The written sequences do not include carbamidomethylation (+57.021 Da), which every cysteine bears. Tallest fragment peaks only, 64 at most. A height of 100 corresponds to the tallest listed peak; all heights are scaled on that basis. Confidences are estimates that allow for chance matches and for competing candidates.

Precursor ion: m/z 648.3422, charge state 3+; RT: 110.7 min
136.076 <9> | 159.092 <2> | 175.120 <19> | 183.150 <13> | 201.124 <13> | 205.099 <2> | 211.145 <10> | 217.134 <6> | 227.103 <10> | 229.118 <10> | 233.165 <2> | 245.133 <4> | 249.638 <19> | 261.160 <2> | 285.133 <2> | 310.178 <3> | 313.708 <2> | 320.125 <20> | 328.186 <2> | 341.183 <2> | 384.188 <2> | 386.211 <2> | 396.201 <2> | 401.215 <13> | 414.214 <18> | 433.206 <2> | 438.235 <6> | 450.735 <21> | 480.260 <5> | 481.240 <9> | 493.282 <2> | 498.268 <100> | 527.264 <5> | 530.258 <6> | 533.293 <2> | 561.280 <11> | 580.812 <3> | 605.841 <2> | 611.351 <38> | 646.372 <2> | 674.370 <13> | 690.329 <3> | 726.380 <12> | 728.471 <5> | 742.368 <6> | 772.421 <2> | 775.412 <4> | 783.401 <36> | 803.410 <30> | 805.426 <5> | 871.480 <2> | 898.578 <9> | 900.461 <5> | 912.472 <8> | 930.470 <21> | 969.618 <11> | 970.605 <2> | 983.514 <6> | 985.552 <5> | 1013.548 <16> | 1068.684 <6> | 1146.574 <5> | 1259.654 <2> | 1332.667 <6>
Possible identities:
1) LYHFLEPLFGDLPPER - 0.99
PTMs: none
Calculated mass: 1941.9989 Da
Error: +3.0 ppm
Cleavages seen: 12 of 15
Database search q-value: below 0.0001
Protein: Ppx/GppA phosphatase (Pden_1303, A1B1L4)
Location: 351-366
Taxon: Paracoccus denitrificans
Measured neutral mass: 1942.005 Da
Order taken from the database: L1-H3, P14-E15
Fragment ions: 175.120 is y1+; 401.215 is y3+; 498.268 is y4+; 249.638 is y4++; 611.351 is y5+; 726.380 is y6+; 783.401 is y7+; 930.470 is y8+; 414.214 is b3+; 561.280 is b4+; 674.370 is b5+; 803.410 is b6+; 900.461 is b7+; 450.735 is b7++; 1013.548 is b8+; 580.812 is b9++; 1332.667 is b11+; 384.188 is y3-NH3+; 480.260 is y4-H2O+; 481.240 is y4-NH3+; 396.201 is b3-H2O+; 646.372 is a5+; 775.412 is a6+; 985.552 is a8+; 183.150 is int. PL-CO; 201.124 is int. DL-CO; 205.099 is int. FG; 211.145 is int. PL; 227.103 is int. EP; 229.118 is int. DL; 233.165 is int. FL-CO; 261.160 is int. FL; 285.133 is int. HF; 320.125 is int. FGD; 433.206 is int. LFGD; 527.264 is int. HFLE; 530.258 is int. PLFGD; 136.076 is immonium Y
Probable second peptide in the scan: GTPFQGVLYAGLMIEHGR/3 at m/z 649.34, with 742.368 is y6+; 912.472 is y8+; 983.514 is y9+; 1146.574 is y10+; 1259.654 is y11+

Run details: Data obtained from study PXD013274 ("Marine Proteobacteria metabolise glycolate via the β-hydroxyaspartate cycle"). The sample is from Paracoccus denitrificans PD1222. Mid-exponential cells in minimal medium with succinate or glycolate; SDS lysis with heat and sonication, TCEP reduction, iodoacetamide alkylation, SP3 cleanup, trypsin digestion, C18 desalting; LC-MS/MS on Q Exactive. The proteins were cleaved with trypsin. Spectra were acquired on Q Exactive.